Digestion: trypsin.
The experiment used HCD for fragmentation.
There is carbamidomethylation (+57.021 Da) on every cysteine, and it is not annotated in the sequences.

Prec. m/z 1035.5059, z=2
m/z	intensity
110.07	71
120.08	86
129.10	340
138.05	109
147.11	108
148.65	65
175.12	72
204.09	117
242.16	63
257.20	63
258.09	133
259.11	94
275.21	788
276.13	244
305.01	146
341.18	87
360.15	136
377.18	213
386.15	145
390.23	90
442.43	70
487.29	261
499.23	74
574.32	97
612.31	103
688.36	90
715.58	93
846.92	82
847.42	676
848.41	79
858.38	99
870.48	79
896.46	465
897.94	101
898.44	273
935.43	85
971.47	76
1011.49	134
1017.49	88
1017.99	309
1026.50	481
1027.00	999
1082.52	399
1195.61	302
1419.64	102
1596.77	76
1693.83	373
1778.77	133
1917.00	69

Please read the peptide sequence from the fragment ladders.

Precursor (2+) at m/z 1035.5059: neutral mass 2068.997 Da.

The y-ion series, read from the C-terminus, with a start of 19.018 (water plus a proton):
y1 147.11: +128.09 = K
y2 275.21: +128.10 = K
y3 390.23: +115.02 = possibly D
y4 487.29: +97.06 = P
y5 574.32: +87.03 = S
y6 688.36: +114.04 = N
y8 896.46: +208.10 = perhaps A + H (order unknown)
y9 1011.49: +115.03 = D
y10 1082.52: +71.03 = A
y11 1195.61: +113.09 = L/I
y ion 1596.77: +401.16 = an unassigned stretch
y ion 1693.83: +97.06 = P
End of the y ladder to MH+: 376.17 = an unassigned stretch

The b-ion series, read from the N-terminus, with a start of 1.007 (one proton):
b2 276.13: +275.12 = perhaps F + Q, or K + M(+15.99) (order unknown)
b3 377.18: +101.05 = T

Sequence with mass gaps: <gap 275.12>TP<gap 401.16>LAD<gap 208.10>NSP<gap 115.02>KK. Mass does not tell L from I, so L stands for either.

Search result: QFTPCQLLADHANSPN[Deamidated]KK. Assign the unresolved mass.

- QF: calculated 275.127, observed 275.12
- C[Carbamidomethyl]QL: calculated 401.173, observed 401.16
- HA: calculated 208.096, observed 208.10
- N[Deamidated]: calculated 115.027, observed 115.02
Calculated mass 2069.000 Da; observed 2068.997 Da.

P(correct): 0.99
Peaks accounted for: immonium H at 110.07; immonium F at 120.08; y1-H2O at 129.10; y1 at 147.11; y2-H2O at 257.20; internal PC at 258.09; b2-NH3 at 259.11; y2 at 275.21; b2 at 276.13; internal PN[Deamidated]K at 341.18; b3-NH3 at 360.15; b3 at 377.18; internal PCQ at 386.15; y3 at 390.23; y4 at 487.29; internal PCQL at 499.23; y5 at 574.32; internal PCQLL at 612.31; y6 at 688.36; y15 2+ at 847.42; b7-NH3 at 858.38; y8 at 896.46; y16 2+ at 897.94; y9 at 1011.49; parent-H2O 2+ at 1026.50; parent-NH3 2+ at 1027.00; y10 at 1082.52; y11 at 1195.61; y14 at 1596.77; y15 at 1693.83; b16-NH3 at 1778.77